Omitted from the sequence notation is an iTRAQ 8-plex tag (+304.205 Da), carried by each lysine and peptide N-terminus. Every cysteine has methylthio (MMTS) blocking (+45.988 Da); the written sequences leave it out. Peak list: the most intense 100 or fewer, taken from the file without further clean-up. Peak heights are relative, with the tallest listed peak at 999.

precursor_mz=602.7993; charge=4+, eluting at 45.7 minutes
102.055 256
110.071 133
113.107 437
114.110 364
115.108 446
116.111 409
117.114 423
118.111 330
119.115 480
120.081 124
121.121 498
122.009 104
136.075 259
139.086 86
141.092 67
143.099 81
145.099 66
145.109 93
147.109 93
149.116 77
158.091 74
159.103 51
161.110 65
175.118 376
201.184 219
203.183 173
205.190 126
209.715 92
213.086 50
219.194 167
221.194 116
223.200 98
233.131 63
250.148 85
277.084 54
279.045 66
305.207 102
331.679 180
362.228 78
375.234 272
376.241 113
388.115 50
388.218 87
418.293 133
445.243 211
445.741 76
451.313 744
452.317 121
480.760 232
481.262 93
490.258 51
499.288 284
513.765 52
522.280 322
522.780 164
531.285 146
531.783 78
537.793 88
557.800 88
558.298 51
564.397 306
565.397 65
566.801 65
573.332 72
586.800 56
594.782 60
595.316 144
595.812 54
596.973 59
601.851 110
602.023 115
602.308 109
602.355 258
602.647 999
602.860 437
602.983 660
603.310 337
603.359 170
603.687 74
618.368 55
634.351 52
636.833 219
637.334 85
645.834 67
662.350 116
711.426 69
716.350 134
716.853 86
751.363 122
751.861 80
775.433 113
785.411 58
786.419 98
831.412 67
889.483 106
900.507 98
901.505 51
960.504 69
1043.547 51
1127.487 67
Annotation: 451.313 [y1 +K], 564.397 [y2 +I], 711.426 [y3 +M[+15.9949]], 362.228 [b1 +G], 499.288 [b2 +H], 250.148 [b2^2], 662.350 [b3 +Y], 331.679 [b3^2], 775.433 [b4 +L], 388.218 [b4^2], 889.483 [b5 +N], 445.243 [b5^2], 960.504 [b6 +A], 480.760 [b6^2], 531.285 [b7^2 +T], 566.801 [b8^2 +A], 595.316 [b9^2 +G], 645.834 [b10^2 +T], 1043.547 [b7-18], 522.280 [b7-18^2], 557.800 [b8-18^2], 586.800 [b9-17^2], 636.833 [b10-18^2], 634.351 [a3], 277.084 [int(EM[+15.9949])], 279.045 [int(CE)], 102.055 [imm. E], 110.071 [imm. H], 136.075 [imm. Y], 305.207 [intact tag], 113.107 [reporter], 114.110 [reporter], 115.108 [reporter], 116.111 [reporter], 117.114 [reporter], 118.111 [reporter], 119.115 [reporter], 121.121 [reporter], 445.741 [b5^2 iso1], 452.317 [y1 iso1], 481.262 [b6^2 iso1], 522.780 [b7-18^2 iso1], 531.783 [b7^2 iso1], 558.298 [b8-18^2 iso1], 565.397 [y2 iso1], 595.812 [b9^2 iso1], 637.334 [b10-18^2 iso1]
Call: GHYLNATAGTCEEM[+15.9949]IK [99%]
Modifications: oxidation on M14; Theoretical neutral mass: 2407.1795 Da; Intensity explained: 54%; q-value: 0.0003; Neutral mass: 2407.168 Da; Order taken from the database: C11-E13

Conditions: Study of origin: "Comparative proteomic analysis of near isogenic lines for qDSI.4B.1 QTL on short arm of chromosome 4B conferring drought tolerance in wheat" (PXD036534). Sample: Triticum aestivum. Near-isogenic wheat lines differing at the drought tolerance QTL qDSI.4B.1 on chromosome 4BS (tolerant versus susceptible isolines) were grown under well-watered or drought stress conditions, and flag leaves were sampled 7 days after anthesis. Leaf proteomes were compared by iTRAQ 8-plex labelling to find proteins behind the tolerance, with three biological replicates. Experimental condition: strain: near-isogenic line pair qDSI.4B.1-8; material: flag leaf; time: 7 days after anthesis; fraction: 8. Digestion protease: trypsin. MS instrument: Q Exactive HF.